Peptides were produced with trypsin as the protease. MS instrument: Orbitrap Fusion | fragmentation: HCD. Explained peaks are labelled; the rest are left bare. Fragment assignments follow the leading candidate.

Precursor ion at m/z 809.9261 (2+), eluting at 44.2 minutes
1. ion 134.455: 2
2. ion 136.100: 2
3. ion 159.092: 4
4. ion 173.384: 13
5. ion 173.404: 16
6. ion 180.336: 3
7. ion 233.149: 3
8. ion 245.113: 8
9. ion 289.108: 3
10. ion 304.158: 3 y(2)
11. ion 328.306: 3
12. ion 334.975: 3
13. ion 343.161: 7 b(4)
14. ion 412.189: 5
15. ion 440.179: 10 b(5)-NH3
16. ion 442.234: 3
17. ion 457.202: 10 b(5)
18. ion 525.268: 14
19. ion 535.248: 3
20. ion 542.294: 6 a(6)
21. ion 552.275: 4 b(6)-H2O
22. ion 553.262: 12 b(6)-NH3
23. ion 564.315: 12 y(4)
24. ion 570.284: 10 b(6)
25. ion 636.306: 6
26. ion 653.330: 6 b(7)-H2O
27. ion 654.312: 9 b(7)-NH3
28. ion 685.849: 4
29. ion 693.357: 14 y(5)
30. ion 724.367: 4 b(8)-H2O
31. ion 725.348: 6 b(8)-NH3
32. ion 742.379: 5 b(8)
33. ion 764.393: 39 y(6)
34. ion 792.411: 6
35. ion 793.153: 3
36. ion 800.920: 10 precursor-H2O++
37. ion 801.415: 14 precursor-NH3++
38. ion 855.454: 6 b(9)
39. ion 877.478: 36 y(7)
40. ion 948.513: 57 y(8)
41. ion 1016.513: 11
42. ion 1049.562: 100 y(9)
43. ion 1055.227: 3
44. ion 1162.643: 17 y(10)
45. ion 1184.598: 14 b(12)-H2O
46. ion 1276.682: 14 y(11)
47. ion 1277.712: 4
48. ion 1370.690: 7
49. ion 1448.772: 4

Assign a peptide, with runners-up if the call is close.
LGGDNLTALAEFIER [confident]

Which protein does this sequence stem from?
Gamma-glutamylputrescine oxidoreductase (puuB2, A0A0D8FXG9), residues 111 to 125.

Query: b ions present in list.
b4, b5, b6, b8 and b9.